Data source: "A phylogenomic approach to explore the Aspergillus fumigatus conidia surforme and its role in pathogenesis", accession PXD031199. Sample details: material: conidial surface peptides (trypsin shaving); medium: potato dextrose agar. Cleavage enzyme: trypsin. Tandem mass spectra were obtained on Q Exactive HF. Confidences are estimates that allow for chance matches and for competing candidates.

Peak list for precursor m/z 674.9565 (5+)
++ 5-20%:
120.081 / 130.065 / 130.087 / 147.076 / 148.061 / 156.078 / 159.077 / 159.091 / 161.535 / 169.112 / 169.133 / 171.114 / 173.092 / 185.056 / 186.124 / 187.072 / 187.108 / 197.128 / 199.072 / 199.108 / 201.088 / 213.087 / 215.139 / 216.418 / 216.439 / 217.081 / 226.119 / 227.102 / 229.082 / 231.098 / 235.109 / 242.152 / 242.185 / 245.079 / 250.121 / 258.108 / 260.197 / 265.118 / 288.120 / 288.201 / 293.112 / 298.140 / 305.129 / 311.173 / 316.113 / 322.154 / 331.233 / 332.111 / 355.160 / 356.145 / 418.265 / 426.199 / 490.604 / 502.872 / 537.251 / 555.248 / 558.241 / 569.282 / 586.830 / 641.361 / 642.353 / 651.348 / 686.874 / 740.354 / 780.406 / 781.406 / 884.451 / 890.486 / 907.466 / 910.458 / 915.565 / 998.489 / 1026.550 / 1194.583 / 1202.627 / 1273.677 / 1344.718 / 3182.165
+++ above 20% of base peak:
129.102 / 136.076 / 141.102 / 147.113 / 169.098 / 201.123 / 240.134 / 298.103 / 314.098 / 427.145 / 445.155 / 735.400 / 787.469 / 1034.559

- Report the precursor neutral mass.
  Evaluating 5 × (m/z − 1.00728) gives 3369.746 Da.

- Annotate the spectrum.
  147.113 → y(1) +K
260.197 → y(2) +L
331.233 → y(3) +A
418.265 → y(4) +S
787.469 → y(8)
915.565 → y(9) +K
586.830 → y(12)++ +GAE
651.348 → y(13)++ +E
686.874 → y(14)++ +A
735.400 → y(15)++ +P
490.604 → y(15)+++
890.486 → y(19)++
229.082 → b(2) +(ac)-AD
316.113 → b(3) +S
445.155 → b(4) +E
558.241 → b(5) +L
910.458 → b(8) +PVR
129.102 → y(1)-H2O
130.087 → y(1)-NH3
242.185 → y(2)-H2O
201.123 → y(4)-NH3++
642.353 → y(13)-H2O++
298.103 → b(3)-H2O
427.145 → b(4)-H2O
201.088 → a(2)
288.120 → a(3)
240.134 → internal-PAA
258.108 → internal-AEG
298.140 → internal-PAE
311.173 → internal-PAAA
314.098 → internal-DSE-H2O
332.111 → internal-DSE
355.160 → internal-PAEG
356.145 → internal-PEE
426.199 → internal-PAEGA

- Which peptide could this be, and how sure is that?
  (ac)-ADSELPVRPKPEETPAAAPAEGAEKGPSKSALK 99%

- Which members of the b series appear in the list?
  b2, b3, b4, b5 and b8.

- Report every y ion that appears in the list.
  y1, y2, y3, y4, y8, y9, y12, y13, y14, y15 and y19.

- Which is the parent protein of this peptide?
  Aspartate--tRNA ligase, cytoplasmic (Aud_000384, A0A8E0UVS8, Aspergillus udagawae), residues 2 to 34; number of other genes with the same peptide: 2.

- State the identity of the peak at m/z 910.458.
  m/z 910.458 is b(8): the first 8 residues (ADSELPVR), charge 1+.